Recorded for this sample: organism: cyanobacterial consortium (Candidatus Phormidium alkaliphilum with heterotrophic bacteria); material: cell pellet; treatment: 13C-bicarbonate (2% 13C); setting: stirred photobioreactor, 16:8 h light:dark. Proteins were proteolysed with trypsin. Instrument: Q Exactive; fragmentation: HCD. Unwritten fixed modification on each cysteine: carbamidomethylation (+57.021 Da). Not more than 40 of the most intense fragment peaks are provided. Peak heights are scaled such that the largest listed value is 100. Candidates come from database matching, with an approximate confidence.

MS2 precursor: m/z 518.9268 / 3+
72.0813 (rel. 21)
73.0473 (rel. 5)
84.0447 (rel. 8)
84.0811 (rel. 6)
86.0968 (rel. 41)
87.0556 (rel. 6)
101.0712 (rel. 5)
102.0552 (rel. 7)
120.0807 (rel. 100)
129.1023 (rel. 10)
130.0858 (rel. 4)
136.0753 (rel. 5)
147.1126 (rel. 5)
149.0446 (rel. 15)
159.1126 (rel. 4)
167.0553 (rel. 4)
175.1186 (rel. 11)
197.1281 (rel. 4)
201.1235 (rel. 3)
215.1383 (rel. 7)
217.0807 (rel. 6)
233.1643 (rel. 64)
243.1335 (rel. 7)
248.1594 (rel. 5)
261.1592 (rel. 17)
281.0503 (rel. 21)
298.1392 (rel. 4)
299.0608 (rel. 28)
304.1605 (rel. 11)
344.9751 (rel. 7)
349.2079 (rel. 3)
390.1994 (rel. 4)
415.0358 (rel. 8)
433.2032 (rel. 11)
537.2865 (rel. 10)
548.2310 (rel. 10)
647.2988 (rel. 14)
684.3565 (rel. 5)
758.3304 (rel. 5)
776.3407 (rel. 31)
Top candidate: VSELEANQFSTTTK, probable
Elemental formula: C66H107N17O26; Matched intensity: 45%; Bonds covered: 5 of 13; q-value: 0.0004
Peak labels: 147.11 -> y(1) | 248.16 -> y(2) | 349.21 -> y(3) | 537.29 -> y(5) | 684.36 -> y(6) | 129.10 -> y(1)-H2O | 130.09 -> y(1)-NH3 | 298.14 -> b(3)-H2O | 159.11 -> a(2) | 72.08 -> imm(V) | 84.04 -> imm(E-H2O) | 84.08 -> imm(K-NH3) | 86.10 -> imm(L/I) | 87.06 -> imm(N) | 101.07 -> imm(Q) | 102.06 -> imm(E) | 120.08 -> imm(F)
Looks chimeric with: FLEVDEER (2+, m/z 518.75): 175.12 -> y(1) | 261.16 -> b(2) | 304.16 -> y(2) | 390.20 -> b(3) | 433.20 -> y(3) | 548.23 -> y(4) | 647.30 -> y(5) | 776.34 -> y(6)